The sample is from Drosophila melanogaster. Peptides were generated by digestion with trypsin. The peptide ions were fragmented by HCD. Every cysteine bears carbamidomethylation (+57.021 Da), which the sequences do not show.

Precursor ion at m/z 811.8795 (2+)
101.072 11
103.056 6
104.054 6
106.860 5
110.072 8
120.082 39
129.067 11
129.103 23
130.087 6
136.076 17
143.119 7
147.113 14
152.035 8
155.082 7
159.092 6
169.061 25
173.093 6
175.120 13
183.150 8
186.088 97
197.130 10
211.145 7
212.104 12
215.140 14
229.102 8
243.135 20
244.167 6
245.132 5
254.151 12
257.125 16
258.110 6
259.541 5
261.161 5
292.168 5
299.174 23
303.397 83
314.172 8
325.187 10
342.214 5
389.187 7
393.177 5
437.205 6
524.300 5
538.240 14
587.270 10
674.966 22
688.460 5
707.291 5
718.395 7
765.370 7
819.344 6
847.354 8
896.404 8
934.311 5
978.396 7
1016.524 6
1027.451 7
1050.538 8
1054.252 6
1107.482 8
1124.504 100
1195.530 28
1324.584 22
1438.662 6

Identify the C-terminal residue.
Lysine, i.e. K.

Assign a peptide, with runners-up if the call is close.
GQLEAPMMNLMEMK
Assignment confidence: 0.99

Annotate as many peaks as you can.
  147.113 y1+
  538.240 y4+
  765.370 y6+
  896.404 y7+
  1027.451 y8+
  1124.504 y9+
  1195.530 y10+
  1324.584 y11+
  186.088 b2+
  299.174 b3+
  129.103 y1-H2O+
  130.087 y1-NH3+
  389.187 y3-H2O+
  1107.482 y9-NH3+
  169.061 b2-NH3+
  215.140 internal LE-CO
  229.102 internal PM
  243.135 internal LE
  245.132 internal LM
  314.172 internal LEA
  587.270 internal PMMNL
  101.072 imm Q
  104.054 imm M

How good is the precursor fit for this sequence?
With a calculated m/z of 811.8741, the error comes to +6.7 ppm.